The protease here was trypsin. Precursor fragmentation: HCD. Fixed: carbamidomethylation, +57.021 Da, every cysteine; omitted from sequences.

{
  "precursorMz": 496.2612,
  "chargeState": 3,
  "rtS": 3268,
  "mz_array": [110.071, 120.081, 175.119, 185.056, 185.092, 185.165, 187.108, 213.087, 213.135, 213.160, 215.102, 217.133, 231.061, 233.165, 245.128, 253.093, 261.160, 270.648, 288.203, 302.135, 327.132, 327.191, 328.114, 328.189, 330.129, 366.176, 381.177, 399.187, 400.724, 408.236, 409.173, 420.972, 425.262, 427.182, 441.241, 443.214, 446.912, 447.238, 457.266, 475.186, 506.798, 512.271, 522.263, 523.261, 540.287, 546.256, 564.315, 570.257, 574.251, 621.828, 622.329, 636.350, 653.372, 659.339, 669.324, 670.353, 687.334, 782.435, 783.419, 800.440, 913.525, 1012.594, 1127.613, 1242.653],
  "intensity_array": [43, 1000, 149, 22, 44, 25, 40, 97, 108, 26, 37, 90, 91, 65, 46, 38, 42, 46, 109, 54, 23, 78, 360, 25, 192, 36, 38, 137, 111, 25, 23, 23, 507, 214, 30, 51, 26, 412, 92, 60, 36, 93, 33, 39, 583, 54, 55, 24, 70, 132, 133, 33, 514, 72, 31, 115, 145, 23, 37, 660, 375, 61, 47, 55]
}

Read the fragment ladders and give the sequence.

Neutral mass 1485.762 Da (precursor m/z 496.2612, 3+).

y ions: C-terminus first, starting mass water plus a proton (19.018):
y1 175.119: +156.101 = R
y2 288.203: +113.084 = L/I
y3 425.262: +137.059 = H
y4 540.287: +115.025 = D
y5 653.372: +113.085 = L/I
y6 800.440: +147.068 = F
y7 913.525: +113.085 = L/I
y8 1012.594: +99.069 = V
y9 1127.613: +115.019 = D
y10 1242.653: +115.040 = maybe D
From the last y ion to the whole peptide (MH+): 244.12 = possibly F + P, or L/I + M (order not shown)

Beginning at a proton (1.007), read the b ions from the N-terminus:
b2 245.128: +244.121 = possibly F + P, or L/I + M (order not shown)
b4 475.186: +230.058 = maybe D + D
b5 574.251: +99.065 = V
b6 687.334: +113.083 = L/I

That gives (244.121 Da)(115.040 Da)DVLFLDHLR; these steps do not settle the rest. Mass does not tell L from I, so L stands for either.

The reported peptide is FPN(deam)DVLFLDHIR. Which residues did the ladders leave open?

244.121 = FP (calculated 244.121)
115.040 = N(deam) (calculated 115.027)
The whole peptide comes to 1485.762 Da, against 1485.762 measured.

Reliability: 99%
Fragment annotation: 175.119 (y_1+), 288.203 (y_2+), 425.262 (y_3+), 213.135 (y_3++), 540.287 (y_4+), 270.648 (y_4++), 653.372 (y_5+), 327.191 (y_5++), 800.440 (y_6+), 400.724 (y_6++), 913.525 (y_7+), 457.266 (y_7++), 1012.594 (y_8+), 506.798 (y_8++), 1127.613 (y_9+), 564.315 (y_9++), 1242.653 (y_10+), 621.828 (y_10++), 670.353 (y_11++), 447.238 (y_11+++), 245.128 (b_2+), 475.186 (b_4+), 574.251 (b_5+), 687.334 (b_6+), 408.236 (y_3-NH3+), 523.261 (y_4-NH3+), 636.350 (y_5-NH3+), 782.435 (y_6-H2O+), 783.419 (y_6-NH3+), 669.324 (b_6-H2O+), 217.133 (a_2+), 546.256 (a_5+), 659.339 (a_6+), 185.092 (internal-PN(deam)-CO), 185.165 (internal-VL-CO), 187.108 (internal-DV-CO), 213.087 (internal-PN(deam)), 213.160 (internal-VL), 215.102 (internal-DV), 231.061 (internal-N(deam)D), 233.165 (internal-LF-CO), 253.093 (internal-DH), 261.160 (internal-LF), 328.114 (internal-PN(deam)D), 328.189 (internal-DVL), 330.129 (internal-N(deam)DV), 366.176 (internal-LDH), 427.182 (internal-PN(deam)DV), 443.214 (internal-N(deam)DVL), 110.071 (immonium H), 120.081 (immonium F), 622.329 (y_10++ M+1)